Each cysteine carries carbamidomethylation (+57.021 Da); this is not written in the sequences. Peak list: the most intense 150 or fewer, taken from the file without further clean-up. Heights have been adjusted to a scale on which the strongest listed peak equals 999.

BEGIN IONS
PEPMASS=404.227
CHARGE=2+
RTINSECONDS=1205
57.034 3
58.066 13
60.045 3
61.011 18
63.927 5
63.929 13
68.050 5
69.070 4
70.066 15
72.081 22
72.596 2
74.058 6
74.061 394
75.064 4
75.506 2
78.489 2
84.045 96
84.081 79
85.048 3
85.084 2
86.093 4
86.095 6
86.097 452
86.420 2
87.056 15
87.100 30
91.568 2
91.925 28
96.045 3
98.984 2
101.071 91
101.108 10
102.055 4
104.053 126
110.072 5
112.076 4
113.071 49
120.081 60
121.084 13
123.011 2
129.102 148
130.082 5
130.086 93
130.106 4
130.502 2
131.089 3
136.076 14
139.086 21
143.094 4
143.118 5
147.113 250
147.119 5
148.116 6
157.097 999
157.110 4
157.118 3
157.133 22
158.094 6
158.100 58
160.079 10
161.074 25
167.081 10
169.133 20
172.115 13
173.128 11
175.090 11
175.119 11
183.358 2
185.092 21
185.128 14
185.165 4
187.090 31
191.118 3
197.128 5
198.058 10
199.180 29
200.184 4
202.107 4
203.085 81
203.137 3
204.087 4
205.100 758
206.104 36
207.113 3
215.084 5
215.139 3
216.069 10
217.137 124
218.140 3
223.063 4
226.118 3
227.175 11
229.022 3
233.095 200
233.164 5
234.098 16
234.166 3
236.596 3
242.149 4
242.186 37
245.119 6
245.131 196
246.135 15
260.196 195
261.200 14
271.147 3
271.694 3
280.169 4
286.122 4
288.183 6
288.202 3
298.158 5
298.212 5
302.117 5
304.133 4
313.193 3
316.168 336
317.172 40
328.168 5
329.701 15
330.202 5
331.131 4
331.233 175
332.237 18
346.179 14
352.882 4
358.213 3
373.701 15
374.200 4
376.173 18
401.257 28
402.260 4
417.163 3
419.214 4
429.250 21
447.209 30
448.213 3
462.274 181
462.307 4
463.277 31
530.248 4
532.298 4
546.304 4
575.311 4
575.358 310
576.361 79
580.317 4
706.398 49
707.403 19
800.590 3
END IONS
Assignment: TMIMALK (99%)
Modifications: none; Molecular formula: C35H66N8O9S2; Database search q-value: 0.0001; Protein match: Ornithine cyclodeaminase (TEPIRE1_2520, F4LT57); Position in protein: 152-158
Peak annotations:
74.061 a1
75.064 a1 13C
84.081 Imm-K-NH3
85.084 Imm-K-NH3 13C
86.097 Imm-L/I
87.100 Imm-L/I 13C
101.108 Imm-K
104.053 Imm-M
129.102 y1-H2O
130.086 y1-NH3
130.106 y1-H2O 13C
131.089 y1-NH3 13C
147.113 y1
148.116 y1 13C
157.133 internal AL-CO
175.090 internal MA-CO
185.128 internal AL
203.085 internal MA
204.087 internal MA 13C
205.100 a2
206.104 a2 13C
215.084 b2-H2O
217.137 internal MI-CO
218.140 internal MI-CO 13C
233.095 b2
234.098 b2 13C
242.186 y2-H2O
245.131 internal MI
246.135 internal MI 13C
260.196 y2
261.200 y2 13C
288.183 y5^2
316.168 internal IMA
317.172 internal IMA 13C
328.168 b3-H2O
331.233 y3
332.237 y3 13C
346.179 b3
376.173 internal MIM
429.250 internal IMAL
447.209 internal MIMA
448.213 internal MIMA 13C
462.274 y4
463.277 y4 13C
530.248 b5-H2O
575.358 y5
576.361 y5 13C
706.398 y6
707.403 y6 13C

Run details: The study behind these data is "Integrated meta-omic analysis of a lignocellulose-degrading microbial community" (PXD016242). Sample conditions: organism: SEM1b microbial consortium (Ruminiclostridium thermocellum, Coprothermobacter proteolyticus, Methanothermobacter thermautotrophicus and others); material: cells from culture; medium: spruce cellulose medium; time: 13 h. The digestion used trypsin. Instrument and fragmentation method: Q Exactive, HCD.